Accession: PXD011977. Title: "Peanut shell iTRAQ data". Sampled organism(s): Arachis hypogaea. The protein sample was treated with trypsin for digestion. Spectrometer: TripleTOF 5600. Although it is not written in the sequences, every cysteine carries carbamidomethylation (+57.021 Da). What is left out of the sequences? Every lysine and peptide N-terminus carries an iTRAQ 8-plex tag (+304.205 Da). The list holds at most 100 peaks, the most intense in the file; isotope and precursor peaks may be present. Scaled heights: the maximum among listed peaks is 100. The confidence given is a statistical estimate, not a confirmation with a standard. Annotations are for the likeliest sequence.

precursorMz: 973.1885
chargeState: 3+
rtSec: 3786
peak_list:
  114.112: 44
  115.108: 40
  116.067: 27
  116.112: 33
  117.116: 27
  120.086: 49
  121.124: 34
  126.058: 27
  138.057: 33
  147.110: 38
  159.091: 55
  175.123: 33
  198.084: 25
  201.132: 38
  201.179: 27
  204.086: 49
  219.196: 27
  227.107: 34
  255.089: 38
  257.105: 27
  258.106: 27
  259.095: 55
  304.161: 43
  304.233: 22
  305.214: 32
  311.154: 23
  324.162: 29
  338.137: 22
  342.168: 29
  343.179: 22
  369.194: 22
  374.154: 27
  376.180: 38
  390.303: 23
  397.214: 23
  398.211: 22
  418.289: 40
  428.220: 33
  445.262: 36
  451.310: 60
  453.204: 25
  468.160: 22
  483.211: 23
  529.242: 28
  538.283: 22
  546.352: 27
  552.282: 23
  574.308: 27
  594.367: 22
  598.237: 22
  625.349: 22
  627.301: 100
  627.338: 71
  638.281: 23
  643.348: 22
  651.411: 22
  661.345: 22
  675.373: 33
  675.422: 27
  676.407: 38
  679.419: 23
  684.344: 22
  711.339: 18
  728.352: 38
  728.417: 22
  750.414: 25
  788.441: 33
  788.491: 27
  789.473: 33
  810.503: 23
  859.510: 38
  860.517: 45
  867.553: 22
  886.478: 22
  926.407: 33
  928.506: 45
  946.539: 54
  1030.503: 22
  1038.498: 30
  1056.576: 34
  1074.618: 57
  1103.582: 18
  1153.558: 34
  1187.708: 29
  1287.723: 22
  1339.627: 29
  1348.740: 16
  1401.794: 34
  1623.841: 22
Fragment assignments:
mz,ion
627.301,y5
1074.618,b7
159.091,W immonium
946.539,b6
114.112,reporter ion
304.161,y2
115.108,reporter ion
418.289,b1
859.510,b5
728.352,y6
1056.576,b7-H2O
1401.794,b10
116.112,reporter ion
305.214,cleaved tag
1187.708,b8
1339.627,y11-CH4SO
529.242,int. DLWN
117.116,reporter ion
546.352,b2
788.491,b4
390.303,a1
711.339,y6-NH3
Interpretation: LQELASQLVDLWNLM(ox)DTPPEER
Probability correct: 98%
Mods: oxidation on M15 | Calculated mass: 2916.4846 Da | Mass error: +20.2 ppm | Explained intensity: 30% | Observed mass: 2916.544 Da